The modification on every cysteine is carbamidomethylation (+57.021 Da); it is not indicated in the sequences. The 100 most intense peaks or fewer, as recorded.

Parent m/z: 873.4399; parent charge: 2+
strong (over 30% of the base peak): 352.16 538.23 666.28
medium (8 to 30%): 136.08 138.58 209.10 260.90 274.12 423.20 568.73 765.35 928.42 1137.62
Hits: {"(+27.99)-SVHADAGVYTITLENK": "40%"}
Observed mass: 1744.865 Da
Peak identities:
352.16	b3+
538.23	b5+
666.28	b7+
1137.62	y10+
765.35	b8+
423.20	b4+
928.42	b9+
136.08	imm(Y)
209.10	int HA

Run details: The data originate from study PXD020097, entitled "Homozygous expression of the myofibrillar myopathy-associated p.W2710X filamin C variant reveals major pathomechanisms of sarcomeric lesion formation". Taxonomy: Mus musculus. Recorded for this sample: material: soleus muscle fiber sarcoplasm, laser-microdissected; extract: tryptic digest. Digest: trypsin. These spectra were measured on Q Exactive.